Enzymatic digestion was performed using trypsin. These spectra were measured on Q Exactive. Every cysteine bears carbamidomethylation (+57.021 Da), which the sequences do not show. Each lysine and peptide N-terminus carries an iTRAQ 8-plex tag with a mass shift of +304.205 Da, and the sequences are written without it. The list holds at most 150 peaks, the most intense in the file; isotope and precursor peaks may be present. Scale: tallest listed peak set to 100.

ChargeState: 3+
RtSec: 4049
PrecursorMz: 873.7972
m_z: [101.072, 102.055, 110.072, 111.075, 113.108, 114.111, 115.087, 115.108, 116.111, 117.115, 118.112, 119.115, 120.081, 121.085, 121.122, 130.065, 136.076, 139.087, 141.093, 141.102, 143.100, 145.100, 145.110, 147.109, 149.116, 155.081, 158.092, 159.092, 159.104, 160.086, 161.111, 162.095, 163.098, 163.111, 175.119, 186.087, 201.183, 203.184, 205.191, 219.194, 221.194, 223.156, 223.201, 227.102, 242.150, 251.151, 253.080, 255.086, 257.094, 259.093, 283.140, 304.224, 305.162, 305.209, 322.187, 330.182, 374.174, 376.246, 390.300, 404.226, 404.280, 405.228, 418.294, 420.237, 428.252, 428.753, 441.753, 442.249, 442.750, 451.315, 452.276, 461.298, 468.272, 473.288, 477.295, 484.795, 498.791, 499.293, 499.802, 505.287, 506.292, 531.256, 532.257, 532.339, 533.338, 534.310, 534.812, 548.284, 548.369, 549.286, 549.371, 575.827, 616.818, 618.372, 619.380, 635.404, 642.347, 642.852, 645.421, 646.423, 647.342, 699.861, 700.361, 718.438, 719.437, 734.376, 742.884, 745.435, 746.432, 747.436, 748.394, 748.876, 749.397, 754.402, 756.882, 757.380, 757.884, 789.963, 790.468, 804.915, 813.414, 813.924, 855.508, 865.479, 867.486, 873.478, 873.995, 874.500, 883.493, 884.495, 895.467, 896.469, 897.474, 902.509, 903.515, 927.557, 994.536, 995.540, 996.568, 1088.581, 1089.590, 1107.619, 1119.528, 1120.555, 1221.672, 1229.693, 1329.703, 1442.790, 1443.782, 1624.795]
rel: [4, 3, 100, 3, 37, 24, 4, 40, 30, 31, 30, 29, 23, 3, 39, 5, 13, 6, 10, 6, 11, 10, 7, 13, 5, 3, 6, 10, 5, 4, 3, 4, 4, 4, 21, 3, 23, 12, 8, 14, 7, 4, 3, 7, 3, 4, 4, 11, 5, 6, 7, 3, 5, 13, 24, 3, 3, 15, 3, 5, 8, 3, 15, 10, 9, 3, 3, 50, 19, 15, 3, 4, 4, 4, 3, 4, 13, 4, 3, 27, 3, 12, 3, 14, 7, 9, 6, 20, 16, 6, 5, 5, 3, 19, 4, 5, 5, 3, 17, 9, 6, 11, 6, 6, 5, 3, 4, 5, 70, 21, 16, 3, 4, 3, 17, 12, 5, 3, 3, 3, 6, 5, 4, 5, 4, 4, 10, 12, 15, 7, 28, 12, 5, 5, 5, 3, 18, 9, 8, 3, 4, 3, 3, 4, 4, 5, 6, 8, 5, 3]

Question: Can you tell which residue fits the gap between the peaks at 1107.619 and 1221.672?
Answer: For a gap of 114.053, the match is asparagine (N), with residue mass 114.043.

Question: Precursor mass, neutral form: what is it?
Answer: It comes to 2618.370 Da, via (m/z − 1.00728) × 3.

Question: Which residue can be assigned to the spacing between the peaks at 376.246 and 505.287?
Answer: Subtraction gives 129.041, which matches the residue mass of glutamate (E) (129.043).

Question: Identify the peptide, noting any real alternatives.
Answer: AELQHIATDDNLVFTVPEFR
ID confidence: 0.99
Competing matches: -

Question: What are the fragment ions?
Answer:
* 110.072 = immonium H
* 746.432 = b4
* 442.249 = b5(2+)
* 115.108 = tag reporter
* 121.122 = tag reporter
* 113.108 = tag reporter
* 117.115 = tag reporter
* 118.112 = tag reporter
* 116.111 = tag reporter
* 119.115 = tag reporter
* 895.467 = y7
* 505.287 = b2
* 114.111 = tag reporter
* 322.187 = y2
* 175.119 = y1
* 747.436 = b4 isotope
* 548.284 = y4
* 442.750 = b5(2+) isotope
* 618.372 = b3
* 994.536 = y8
* 756.882 = b11(2+)
* 748.394 = y6
* 883.493 = b5
* 376.246 = b1
* 498.791 = b6(2+)
* 896.469 = y7 isotope
* 531.256 = y4-17
* 757.380 = b11(2+) isotope
* 699.861 = b10(2+)
* 534.310 = b7(2+)
* 995.540 = y8 isotope
* 996.568 = b6
* 227.102 = internal PE
* 884.495 = b5 isotope
* 718.438 = a4
* 158.092 = y1-17
* 534.812 = b7(2+) isotope
* 549.286 = y4 isotope
* 700.361 = b10(2+) isotope
* 647.342 = y5
* 813.414 = b12(2+)
* 642.347 = b9(2+)
* 865.479 = b5-18
* 757.884 = b11(2+) 2nd isotope
* 719.437 = a4 isotope
* 575.827 = b8-18(2+)
* 897.474 = y7 2nd isotope
* 305.162 = y2-17
* 101.072 = immonium Q
* 749.397 = y6 isotope
* 223.156 = internal HI-28
* 499.293 = b6(2+) isotope
* 619.380 = b3 isotope
* 1221.672 = y10
* 251.151 = internal HI
* 111.075 = immonium H isotope
* 532.257 = y4-17 isotope
* 102.055 = immonium E
* 642.852 = b9(2+) isotope
* 506.292 = b2 isotope
* 804.915 = b12-17(2+)
* 242.150 = internal LQ
* 477.295 = a2
* 1107.619 = y9

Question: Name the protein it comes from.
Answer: Collagen alpha-3(VI) chain (COL6A3, P12111), residues 387 to 406.

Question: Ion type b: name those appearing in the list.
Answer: b1, b2, b3, b4, b5, b6, b7, b9, b10, b11 and b12.